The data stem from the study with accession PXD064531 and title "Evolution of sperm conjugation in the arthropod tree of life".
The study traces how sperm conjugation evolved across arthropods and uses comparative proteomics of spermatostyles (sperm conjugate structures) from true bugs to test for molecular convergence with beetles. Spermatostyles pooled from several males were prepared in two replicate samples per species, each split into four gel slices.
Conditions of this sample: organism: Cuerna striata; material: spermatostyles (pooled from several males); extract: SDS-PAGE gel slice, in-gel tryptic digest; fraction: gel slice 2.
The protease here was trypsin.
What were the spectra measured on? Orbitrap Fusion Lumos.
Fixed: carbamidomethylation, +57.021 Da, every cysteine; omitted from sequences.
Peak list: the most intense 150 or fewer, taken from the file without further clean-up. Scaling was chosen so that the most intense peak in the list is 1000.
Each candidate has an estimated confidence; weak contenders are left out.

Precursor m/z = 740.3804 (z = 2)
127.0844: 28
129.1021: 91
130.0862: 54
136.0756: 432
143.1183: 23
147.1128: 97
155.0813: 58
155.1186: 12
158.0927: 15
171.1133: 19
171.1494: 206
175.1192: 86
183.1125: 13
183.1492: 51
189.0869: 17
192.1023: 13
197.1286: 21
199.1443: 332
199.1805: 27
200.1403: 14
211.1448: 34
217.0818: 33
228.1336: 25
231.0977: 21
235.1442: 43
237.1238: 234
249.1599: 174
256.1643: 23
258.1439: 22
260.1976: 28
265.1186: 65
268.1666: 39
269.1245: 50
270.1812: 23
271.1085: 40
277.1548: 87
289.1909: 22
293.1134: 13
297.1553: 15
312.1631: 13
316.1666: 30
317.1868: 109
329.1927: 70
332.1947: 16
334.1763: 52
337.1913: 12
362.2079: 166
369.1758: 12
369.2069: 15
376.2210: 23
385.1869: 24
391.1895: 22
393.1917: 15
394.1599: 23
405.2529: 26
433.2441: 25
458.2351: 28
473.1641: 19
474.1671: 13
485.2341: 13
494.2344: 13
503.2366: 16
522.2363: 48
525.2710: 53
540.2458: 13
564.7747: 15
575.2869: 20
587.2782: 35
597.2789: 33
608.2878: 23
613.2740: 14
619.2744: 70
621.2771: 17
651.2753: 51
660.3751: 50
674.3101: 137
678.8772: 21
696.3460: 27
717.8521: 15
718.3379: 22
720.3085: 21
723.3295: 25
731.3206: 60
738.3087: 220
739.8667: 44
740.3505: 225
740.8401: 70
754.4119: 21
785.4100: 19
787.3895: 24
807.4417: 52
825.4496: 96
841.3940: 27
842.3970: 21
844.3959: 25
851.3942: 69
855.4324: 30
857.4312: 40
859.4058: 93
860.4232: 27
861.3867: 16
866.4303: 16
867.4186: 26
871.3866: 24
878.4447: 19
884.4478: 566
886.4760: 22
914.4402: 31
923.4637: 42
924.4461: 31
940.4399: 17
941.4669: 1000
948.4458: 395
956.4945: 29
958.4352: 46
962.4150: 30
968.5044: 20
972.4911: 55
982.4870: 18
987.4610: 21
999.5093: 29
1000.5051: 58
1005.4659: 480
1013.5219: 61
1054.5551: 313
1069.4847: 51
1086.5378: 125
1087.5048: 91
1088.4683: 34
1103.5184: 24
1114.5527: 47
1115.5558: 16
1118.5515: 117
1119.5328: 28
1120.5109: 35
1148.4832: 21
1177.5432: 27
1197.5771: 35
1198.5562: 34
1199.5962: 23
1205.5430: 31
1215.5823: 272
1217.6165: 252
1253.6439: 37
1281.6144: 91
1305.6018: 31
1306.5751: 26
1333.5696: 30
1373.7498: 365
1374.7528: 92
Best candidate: VVYLGPLSEEM[+15.9949]AR
Estimated probability: 99%
Precursor error: +1.6 ppm
Share of listed intensity explained: 51%
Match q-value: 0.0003
Order taken from the database: M11-A12
Annotated peaks:
Y immonium: 136.08
y1-NH3: 158.09
a2: 171.15
y1: 175.12
b2: 199.14
int(LGP): 268.17
y3-CH4SO: 329.19
int(YLG): 334.18
b3: 362.21
int(VYL): 376.22
y3: 393.19
int(VYLG): 433.24
y4-CH4SO: 458.24
y9-H2O^2: 494.23
y9^2: 503.24
y4: 522.24
y5-CH4SO: 587.28
y5: 651.28
y6-CH4SO: 674.31
y6: 738.31
y7-CH4SO: 787.39
y7: 851.39
y8-CH4SO: 884.45
y9-CH4SO: 941.47
y8: 948.45
y9-H2O: 987.46
y9: 1005.47
y10-CH4SO: 1054.56
y10: 1118.55
y11-CH4SO: 1217.62
y11: 1281.61